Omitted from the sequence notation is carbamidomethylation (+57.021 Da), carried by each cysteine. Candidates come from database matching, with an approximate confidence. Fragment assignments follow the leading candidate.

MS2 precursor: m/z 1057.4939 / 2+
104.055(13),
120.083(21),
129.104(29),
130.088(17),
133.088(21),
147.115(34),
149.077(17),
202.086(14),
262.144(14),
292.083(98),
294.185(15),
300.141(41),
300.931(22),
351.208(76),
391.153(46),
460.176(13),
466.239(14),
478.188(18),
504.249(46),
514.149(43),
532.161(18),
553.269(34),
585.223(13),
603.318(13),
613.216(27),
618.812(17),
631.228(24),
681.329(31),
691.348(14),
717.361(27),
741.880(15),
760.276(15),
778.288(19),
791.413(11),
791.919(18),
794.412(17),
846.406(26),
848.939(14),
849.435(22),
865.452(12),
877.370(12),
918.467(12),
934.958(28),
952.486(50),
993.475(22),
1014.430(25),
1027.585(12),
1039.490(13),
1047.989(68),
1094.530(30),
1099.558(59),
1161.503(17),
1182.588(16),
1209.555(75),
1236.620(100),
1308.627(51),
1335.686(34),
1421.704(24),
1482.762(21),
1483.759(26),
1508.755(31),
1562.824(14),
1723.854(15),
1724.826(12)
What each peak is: [(147.115, "y1 +K"), (262.144, "y2 +D"), (504.249, "y4 +NQ"), (603.318, "y5 +V"), (717.361, "y6 +N"), (846.406, "y7 +E"), (993.475, "y8 +F"), (1094.530, "y9 +T"), (1209.555, "y10 +D"), (1308.627, "y11 +V"), (1421.704, "y12 +L"), (1508.755, "y13 +S"), (1723.854, "y15 +SQ"), (292.083, "b2 +MC"), (391.153, "b3 +V"), (478.188, "b4 +S"), (129.104, "y1-H2O"), (130.088, "y1-NH3"), (460.176, "b4-H2O"), (104.055, "immonium M"), (120.083, "immonium F")]
Putative peptide: MCVSQSLVDTFENVNQDK
Estimated confidence: firm
Mods: only the fixed ones; Error: +13.1 ppm; Order taken from the database: M1-C2, N15-Q16
Likely co-fragmented peptide: EDGDDVFVHFSAIQSDGFK/2 at m/z 1056.99, with y2 294.185, y3 351.208, y4 466.239, b5 532.161, y5 553.269, b6 631.228, y6 681.329, y7 794.412, y8 865.452, b8 877.370, y9 952.486, b9 1014.430, y10 1099.558, b10 1161.503, y11 1236.620, y12 1335.686, y13 1482.762

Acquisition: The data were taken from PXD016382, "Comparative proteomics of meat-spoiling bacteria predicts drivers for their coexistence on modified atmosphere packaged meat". The sample: material: bacterial cells; medium: meat simulation medium; time: exponential growth phase. The digestion used trypsin. How were the spectra acquired? On Q Exactive HF-X, using HCD.